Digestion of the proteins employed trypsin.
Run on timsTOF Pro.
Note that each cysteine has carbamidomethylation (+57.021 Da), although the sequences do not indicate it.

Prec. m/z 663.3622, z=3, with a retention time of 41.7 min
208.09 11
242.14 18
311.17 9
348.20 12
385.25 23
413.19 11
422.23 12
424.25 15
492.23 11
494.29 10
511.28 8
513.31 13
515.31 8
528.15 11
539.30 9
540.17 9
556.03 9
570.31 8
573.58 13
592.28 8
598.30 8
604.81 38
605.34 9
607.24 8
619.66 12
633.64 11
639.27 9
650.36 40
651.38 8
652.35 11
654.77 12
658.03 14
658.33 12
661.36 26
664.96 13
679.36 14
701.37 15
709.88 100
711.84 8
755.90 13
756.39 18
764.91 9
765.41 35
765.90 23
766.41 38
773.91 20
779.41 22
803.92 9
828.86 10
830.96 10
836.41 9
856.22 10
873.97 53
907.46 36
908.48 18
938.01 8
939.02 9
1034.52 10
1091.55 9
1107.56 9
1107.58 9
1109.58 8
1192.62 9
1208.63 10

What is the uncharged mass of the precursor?
(m/z − 1.00728) × 3 = 1987.065 Da.

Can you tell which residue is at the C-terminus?
Arginine, written R.

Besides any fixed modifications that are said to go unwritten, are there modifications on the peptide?
No, there is none to report.

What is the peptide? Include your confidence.
LQSIQPLTSLQEHQLPR [99%]

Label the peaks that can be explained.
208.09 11 unassigned
242.14 18 b(2)
311.17 9 b(3)-H2O
348.20 12 unassigned
385.25 23 y(3)
413.19 11 unassigned
422.23 12 unassigned
424.25 15 b(4)-H2O
492.23 11 unassigned
494.29 10 unassigned
511.28 8 unassigned
513.31 13 y(4)
515.31 8 unassigned
528.15 11 unassigned
539.30 9 unassigned
540.17 9 unassigned
556.03 9 unassigned
570.31 8 b(5)
573.58 13 unassigned
592.28 8 unassigned
598.30 8 unassigned
604.81 38 y(10)++
605.34 9 unassigned
607.24 8 unassigned
619.66 12 unassigned
633.64 11 unassigned
639.27 9 unassigned
650.36 40 y(5)
651.38 8 unassigned
652.35 11 y(11)-H2O++
654.77 12 unassigned
658.03 14 unassigned
658.33 12 unassigned
661.36 26 y(11)++
664.96 13 unassigned
679.36 14 unassigned
701.37 15 y(12)-NH3++
709.88 100 y(12)++
711.84 8 unassigned
755.90 13 unassigned
756.39 18 unassigned
764.91 9 y(13)-H2O++
765.41 35 y(13)-NH3++
765.90 23 unassigned
766.41 38 unassigned
773.91 20 y(13)++
779.41 22 y(6)
803.92 9 unassigned
828.86 10 unassigned
830.96 10 unassigned
836.41 9 unassigned
856.22 10 unassigned
873.97 53 y(15)++
907.46 36 y(7)
908.48 18 unassigned
938.01 8 y(16)++
939.02 9 unassigned
1034.52 10 unassigned
1091.55 9 unassigned
1107.56 9 unassigned
1107.58 9 y(9)
1109.58 8 unassigned
1192.62 9 unassigned
1208.63 10 y(10)

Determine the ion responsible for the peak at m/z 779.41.
It is y(6) at m/z 779.41: the last 6 residues (EHQLPR), charge 1+.